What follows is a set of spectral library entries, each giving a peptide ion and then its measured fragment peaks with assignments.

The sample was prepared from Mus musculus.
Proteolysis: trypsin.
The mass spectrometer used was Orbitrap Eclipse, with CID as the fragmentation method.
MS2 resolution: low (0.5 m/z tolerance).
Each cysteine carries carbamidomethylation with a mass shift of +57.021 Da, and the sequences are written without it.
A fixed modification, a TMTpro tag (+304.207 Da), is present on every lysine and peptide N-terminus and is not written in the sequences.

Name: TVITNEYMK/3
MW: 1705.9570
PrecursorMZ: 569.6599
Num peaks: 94
244.12 3
267.12 1
274.74 1
291.64 5
295.20 1
345.23 4
351.33 1
360.26 1
373.43 14 y_3++
374.32 2
388.48 2
406.14 2
407.23 4
408.57 8 b_5-H2O++
417.31 3 b_5++
417.99 2
420.07 1
428.86 1
437.62 1
438.24 2
449.96 1
450.48 2
451.39 79 y_1
452.61 17
463.31 2
464.31 1
467.64 1
468.27 2
473.41 9
482.08 100 b_6++
483.56 3
487.55 2
488.49 1
495.10 3 y_5++
496.11 2
505.45 4 b_2
506.42 1 b_2 isotope
508.57 3
512.64 1
529.49 1
530.10 1
535.02 1
535.52 1
536.29 2
536.93 3
538.06 1
541.08 8
545.26 3 y_6++
546.35 7
548.18 1
549.54 24
552.87 1
554.19 3
555.13 31
556.77 1
558.20 8
559.16 1
560.80 1
561.34 1
563.83 1
582.42 66 y_2
583.56 22 y_2 isotope
614.39 1
618.45 15 b_3
619.45 7 b_3 isotope
620.37 7
621.13 4
622.15 1
629.21 57 b_8++
630.55 2
662.21 1
663.43 2
701.65 1
719.51 9 b_4
720.60 4 b_4 isotope
727.41 1
745.49 19 y_3
746.45 8 y_3 isotope
747.26 1
776.98 1
777.58 1
804.56 3
833.29 5
834.54 1
865.34 2
874.42 1
875.26 1
962.69 35 b_6
963.66 24 b_6 isotope
964.62 2
1108.58 2
1109.68 1
1125.64 4 b_7
1126.61 3 b_7 isotope
Match confidence: secure